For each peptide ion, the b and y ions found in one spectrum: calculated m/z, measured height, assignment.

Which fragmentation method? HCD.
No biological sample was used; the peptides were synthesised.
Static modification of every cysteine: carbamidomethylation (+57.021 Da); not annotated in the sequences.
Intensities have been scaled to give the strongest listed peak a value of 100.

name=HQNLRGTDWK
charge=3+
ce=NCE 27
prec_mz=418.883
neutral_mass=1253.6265
  461.7281; 100 <b8++>
  333.1921; 34 <y2>
  147.1128; 8 <y1>
  559.2911; 6 <y9++>
  266.1248; 5 <b2>
  554.7678; 4 <b9++>
  325.1801; 2 <b5++>
  404.2146; 2 <b7++>
  495.2618; 2 <y8++>
  922.4490; 1 <b8>

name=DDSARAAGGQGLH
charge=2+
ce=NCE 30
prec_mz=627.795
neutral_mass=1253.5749
  156.0768; 100 <y1>
  1099.5127; 61 <b12>
  512.7678; 26 <y11++>
  986.4286; 22 <b11>
  570.2812; 16 <y12++>
  326.1823; 8 <y3>
  929.4072; 8 <b10>
  269.1608; 7 <y2>
  493.7180; 7 <b11++>
  568.2838; 6 <y6>
  545.2314; 3 <b5>
  616.2686; 3 <b6>
  687.3057; 3 <b7>
  801.3486; 3 <b9>
  639.3209; 2 <y7>
  710.3580; 2 <y8>

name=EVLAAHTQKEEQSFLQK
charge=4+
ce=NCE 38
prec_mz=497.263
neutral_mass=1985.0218
  147.1128; 100 <y1>
  622.3559; 75 <y5>
  275.1714; 56 <y2>
  388.2554; 55 <y3>
  138.0893; 43 <y2++>
  879.4570; 32 <y7>
  535.3239; 30 <y4>
  501.5914; 29 <y12+++>
  1008.4996; 28 <y8>
  1136.5946; 26 <y9>
  568.8010; 24 <y9++>
  750.4145; 22 <y6>
  683.3541; 21 <y11++>
  229.1183; 18 <b2>
  751.8835; 14 <y12++>
  548.9495; 7 <y14+++>
  525.2705; 6 <y13+++>
  787.4021; 5 <y13++>
  268.1656; 4 <y4++>